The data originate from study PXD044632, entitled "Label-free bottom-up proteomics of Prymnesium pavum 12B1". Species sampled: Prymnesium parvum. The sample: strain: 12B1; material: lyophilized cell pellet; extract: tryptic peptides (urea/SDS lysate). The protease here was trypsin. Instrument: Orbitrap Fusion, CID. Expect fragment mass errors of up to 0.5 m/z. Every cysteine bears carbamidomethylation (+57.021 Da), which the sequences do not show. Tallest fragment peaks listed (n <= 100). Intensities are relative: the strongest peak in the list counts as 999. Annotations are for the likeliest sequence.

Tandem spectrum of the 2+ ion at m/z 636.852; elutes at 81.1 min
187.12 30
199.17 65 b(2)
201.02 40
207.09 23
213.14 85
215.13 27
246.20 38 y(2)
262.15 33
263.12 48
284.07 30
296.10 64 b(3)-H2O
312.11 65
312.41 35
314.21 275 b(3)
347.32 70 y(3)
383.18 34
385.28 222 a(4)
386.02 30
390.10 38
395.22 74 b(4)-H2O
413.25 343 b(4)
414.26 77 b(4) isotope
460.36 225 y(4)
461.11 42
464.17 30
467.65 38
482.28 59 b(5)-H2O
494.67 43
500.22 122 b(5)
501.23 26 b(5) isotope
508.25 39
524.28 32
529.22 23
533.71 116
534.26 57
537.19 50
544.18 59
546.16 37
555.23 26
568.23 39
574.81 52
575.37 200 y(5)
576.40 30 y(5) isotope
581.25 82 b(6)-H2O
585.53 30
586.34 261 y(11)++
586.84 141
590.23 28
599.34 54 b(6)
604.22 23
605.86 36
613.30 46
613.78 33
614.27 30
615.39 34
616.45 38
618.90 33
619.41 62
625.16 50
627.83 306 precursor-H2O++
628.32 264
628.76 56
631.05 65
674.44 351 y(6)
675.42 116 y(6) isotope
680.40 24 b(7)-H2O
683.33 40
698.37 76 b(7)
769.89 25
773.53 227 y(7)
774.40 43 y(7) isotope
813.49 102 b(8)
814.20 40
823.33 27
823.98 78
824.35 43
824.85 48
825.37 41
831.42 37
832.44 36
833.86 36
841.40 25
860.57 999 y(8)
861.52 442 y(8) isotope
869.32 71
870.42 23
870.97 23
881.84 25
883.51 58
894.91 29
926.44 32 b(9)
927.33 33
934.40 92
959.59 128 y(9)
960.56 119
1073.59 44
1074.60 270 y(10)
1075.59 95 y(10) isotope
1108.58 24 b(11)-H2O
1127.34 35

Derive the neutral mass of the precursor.
Using (m/z − 1.00728) × 2, the mass is 1271.689 Da.

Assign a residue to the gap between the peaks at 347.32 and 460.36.
The observed gap, 113.04, agrees with the residue mass of leucine or isoleucine (L/I), 113.08.

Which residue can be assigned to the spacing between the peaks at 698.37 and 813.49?
The distance between the peaks is 115.12, which fits the residue mass of aspartate (D), 115.03.

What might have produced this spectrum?
TPDVSVVDLTVK (confidence 99%)

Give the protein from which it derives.
Glyceraldehyde-3-phosphate dehydrogenase (AB1Y20_022089, A0AB34JHZ5), residues 237 to 248; the same sequence is also encoded elsewhere (other genes: 1).

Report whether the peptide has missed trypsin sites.
The peptide contains none.

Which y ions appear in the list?
y2, y3, y4, y5, y6, y7, y8, y9, y10 and y11.

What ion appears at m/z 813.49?
The peak at m/z 813.49 belongs to b(8), i.e. the first 8 residues (TPDVSVVD), charge 1+.